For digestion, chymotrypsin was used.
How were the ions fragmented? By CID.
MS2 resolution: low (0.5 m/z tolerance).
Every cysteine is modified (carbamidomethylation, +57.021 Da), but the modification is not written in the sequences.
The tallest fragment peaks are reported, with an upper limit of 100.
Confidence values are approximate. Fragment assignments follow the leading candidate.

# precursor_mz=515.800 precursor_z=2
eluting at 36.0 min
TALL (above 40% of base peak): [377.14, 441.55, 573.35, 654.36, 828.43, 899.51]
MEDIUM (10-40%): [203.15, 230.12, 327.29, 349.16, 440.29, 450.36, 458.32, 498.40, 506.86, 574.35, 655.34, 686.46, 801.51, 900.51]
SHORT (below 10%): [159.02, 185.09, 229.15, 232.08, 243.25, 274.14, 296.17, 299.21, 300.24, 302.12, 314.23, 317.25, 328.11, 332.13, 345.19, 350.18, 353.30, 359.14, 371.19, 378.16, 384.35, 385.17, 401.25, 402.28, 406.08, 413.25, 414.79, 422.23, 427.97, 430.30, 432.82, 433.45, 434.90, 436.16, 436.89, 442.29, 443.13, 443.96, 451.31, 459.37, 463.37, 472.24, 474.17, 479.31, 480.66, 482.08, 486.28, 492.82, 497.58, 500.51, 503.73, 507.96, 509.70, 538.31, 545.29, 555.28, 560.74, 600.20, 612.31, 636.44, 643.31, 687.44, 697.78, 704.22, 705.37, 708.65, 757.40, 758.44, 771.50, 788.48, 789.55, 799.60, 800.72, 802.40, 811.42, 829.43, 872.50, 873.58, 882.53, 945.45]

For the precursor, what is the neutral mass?
1029.585 Da, i.e. (m/z − 1.00728) × 2.

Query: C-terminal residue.
L/I, that is, leucine or isoleucine.

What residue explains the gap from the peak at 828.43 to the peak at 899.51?
Gap: 71.08 | Match: alanine (A) | Residue mass: 71.04

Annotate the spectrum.
- 203.15: y2
- 274.14: y3
- 402.28: y4
- 573.35: y6
- 686.46: y7
- 799.60: y8
- 345.19: b4
- 458.32: b5
- 757.40: b8
- 828.43: b9
- 414.79: b9++
- 899.51: b10
- 450.36: b10++
- 384.35: y4-H2O
- 327.29: b4-H2O
- 440.29: b5-H2O
- 612.31: b7-NH3
- 811.42: b9-NH3
- 882.53: b10-NH3
- 317.25: a4
- 430.30: a5
- 506.86: parent-H2O++
- 459.37: b5 iso1
- 574.35: y6 iso1
- 687.44: y7 iso1
- 758.44: b8 iso1
- 800.72: y8 iso1
- 829.43: b9 iso1
- 900.51: b10 iso1

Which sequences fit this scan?
1) SGSILGNKAAL 0.90
2) SGSLIGNKAAL 0.05
The I/L forms fit the peaks equally well.

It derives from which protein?
Immunoglobulin lambda variable 8-61 (IGLV8-61, A0A075B6I0), residues 89 to 99.

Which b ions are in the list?
b4, b5, b8, b9 and b10.

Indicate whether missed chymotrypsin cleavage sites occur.
1 missed: after L5.

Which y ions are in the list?
y2, y3, y4, y6, y7 and y8.